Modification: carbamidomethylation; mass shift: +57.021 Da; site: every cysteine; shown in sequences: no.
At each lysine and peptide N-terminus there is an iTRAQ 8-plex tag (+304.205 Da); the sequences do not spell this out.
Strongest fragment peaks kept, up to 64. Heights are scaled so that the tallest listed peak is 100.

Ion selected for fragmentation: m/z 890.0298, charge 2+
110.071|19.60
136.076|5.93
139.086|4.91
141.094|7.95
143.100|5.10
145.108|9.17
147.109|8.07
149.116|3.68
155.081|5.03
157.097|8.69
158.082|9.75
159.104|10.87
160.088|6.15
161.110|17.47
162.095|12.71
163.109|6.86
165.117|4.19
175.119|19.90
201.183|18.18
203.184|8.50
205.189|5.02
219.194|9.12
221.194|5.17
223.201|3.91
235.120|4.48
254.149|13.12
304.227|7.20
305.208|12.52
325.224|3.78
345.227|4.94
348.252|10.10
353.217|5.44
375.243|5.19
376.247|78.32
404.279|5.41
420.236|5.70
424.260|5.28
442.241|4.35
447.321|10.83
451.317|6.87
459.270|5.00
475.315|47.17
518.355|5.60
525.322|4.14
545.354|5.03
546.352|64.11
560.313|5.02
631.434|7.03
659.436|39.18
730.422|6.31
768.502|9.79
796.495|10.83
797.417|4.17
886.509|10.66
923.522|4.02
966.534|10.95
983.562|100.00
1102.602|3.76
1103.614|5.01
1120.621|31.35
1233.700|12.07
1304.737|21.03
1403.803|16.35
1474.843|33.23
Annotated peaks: 175.119 y(1)+ +R; 345.227 y(3)+ +LG; 459.270 y(4)+ +N; 560.313 y(5)+ +T; 730.422 y(7)+ +VA; 886.509 y(9)+ +GV; 983.562 y(10)+ +P; 1120.621 y(11)+ +H; 1233.700 y(12)+ +L; 1304.737 y(13)+ +A; 1403.803 y(14)+ +V; 376.247 b(1)+ +A; 475.315 b(2)+ +V; 546.352 b(3)+ +A; 659.436 b(4)+ +L; 796.495 b(5)+ +H; 525.322 b(8)++ +PGV; 442.241 y(4)-NH3+; 966.534 y(10)-NH3+; 1102.602 y(11)-H2O+; 348.252 a(1)+; 447.321 a(2)+; 518.355 a(3)+; 768.502 a(5)+; 155.081 PG internal; 157.097 GV internal; 235.120 HP internal; 254.149 PGV internal; 353.217 PGVV internal; 110.071 imm. H; 1103.614 y(11)-H2O+ iso1
Proposed peptides:
  AVALHPGVVATNLGR: 99%
Modifications: only the fixed ones; Chemical formula: C72[13C]7H135N24[15N]O21; Calculated monoisotopic mass: 1778.0470 Da; Mass error: -1.1 ppm; Matched intensity: 69%; Bonds covered: 11 of 14; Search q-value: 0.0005; Species: Phaeodactylum tricornutum; Order taken from the database: G7-V8, V9-A10, L13-G14

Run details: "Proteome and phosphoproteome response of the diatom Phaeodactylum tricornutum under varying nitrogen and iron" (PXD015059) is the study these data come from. The origin of the sample is Phaeodactylum tricornutum. Sample details: material: cells. Enzymatic digestion was performed using trypsin. Analysis was carried out on LTQ Orbitrap Velos.